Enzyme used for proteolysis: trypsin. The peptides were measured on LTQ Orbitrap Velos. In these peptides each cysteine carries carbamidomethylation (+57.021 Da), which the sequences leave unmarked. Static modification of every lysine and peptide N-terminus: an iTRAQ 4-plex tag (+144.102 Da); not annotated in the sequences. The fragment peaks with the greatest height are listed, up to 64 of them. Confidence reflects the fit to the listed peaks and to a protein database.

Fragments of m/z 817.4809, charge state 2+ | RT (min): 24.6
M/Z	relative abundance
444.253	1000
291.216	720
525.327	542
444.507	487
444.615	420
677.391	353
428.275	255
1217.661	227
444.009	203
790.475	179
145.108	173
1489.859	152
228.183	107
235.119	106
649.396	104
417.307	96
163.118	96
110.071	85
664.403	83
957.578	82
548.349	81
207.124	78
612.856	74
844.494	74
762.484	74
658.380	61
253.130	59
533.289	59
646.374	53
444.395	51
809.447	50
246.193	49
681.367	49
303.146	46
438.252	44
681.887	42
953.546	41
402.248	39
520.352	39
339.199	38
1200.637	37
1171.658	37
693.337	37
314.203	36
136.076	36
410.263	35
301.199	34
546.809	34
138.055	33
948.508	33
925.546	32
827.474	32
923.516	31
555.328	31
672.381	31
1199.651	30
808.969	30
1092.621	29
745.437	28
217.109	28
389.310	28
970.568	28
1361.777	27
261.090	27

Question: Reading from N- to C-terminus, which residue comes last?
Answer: Lysine (K)

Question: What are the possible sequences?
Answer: KMEIYRPHK
Confidence: 0.99

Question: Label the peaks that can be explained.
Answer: 110.071 is imm. H, 136.076 is imm. Y, 145.108 is intact tag, 207.124 is internal PH-CO, 235.119 is internal PH, 261.090 is internal ME, 291.216 is y1, 389.310 is a1, 410.263 is y2-H2O, 417.307 is b1, 428.275 is y2, 520.352 is a2, 525.327 is y3, 546.809 is b6-NH3++, 548.349 is b2, 555.328 is b6++, 649.396 is a3, 664.403 is y4-NH3, 672.381 is b8++, 677.391 is b3, 762.484 is a4, 790.475 is b4, 808.969 is precursor-NH3++, 827.474 is y5-NH3, 844.494 is y5, 925.546 is a5, 953.546 is b5, 957.578 is y6, 1092.621 is b6-NH3, 1199.651 is y8-H2O, 1200.637 is y8-NH3, 1217.661 is y8